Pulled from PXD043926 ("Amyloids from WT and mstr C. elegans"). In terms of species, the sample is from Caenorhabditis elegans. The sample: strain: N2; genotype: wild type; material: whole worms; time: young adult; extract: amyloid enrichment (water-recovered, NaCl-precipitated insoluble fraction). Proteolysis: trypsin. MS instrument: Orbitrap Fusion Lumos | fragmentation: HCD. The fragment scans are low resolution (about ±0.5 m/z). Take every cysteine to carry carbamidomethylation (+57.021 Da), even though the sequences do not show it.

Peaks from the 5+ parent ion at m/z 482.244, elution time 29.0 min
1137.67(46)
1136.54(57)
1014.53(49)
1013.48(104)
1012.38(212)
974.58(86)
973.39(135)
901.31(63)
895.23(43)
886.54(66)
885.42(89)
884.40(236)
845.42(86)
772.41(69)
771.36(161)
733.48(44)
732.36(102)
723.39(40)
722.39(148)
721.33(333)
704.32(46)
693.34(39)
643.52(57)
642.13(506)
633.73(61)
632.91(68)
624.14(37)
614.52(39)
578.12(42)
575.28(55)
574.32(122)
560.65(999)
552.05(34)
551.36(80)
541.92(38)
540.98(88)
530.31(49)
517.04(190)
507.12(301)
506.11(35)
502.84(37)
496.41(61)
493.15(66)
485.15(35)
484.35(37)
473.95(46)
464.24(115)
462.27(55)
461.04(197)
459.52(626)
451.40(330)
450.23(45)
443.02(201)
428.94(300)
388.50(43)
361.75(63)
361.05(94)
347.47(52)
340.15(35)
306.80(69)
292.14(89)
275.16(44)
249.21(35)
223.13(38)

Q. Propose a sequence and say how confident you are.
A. CYHIFYQIYSDFRPELKK (prob. 99%)

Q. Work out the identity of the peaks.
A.
275.16: y2
361.05: b5^2+
443.02: b6^2+ or b3-H2O
459.52: y7^2+
461.04: b3
507.12: b7^2+
517.04: y8^2+ or y4
551.36: y9-H2O^2+
560.65: y9^2+
574.32: b4
575.28: b4 13C
614.52: y5
642.13: y10^2+
721.33: b5
722.39: b5 13C
884.40: b6
885.42: b6 13C
1012.38: b7
1013.48: b7 13C

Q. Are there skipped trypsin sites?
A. 1, namely after K17.

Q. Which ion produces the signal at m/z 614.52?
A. The peak at m/z 614.52 is y5: the last 5 residues (PELKK), charge 1+.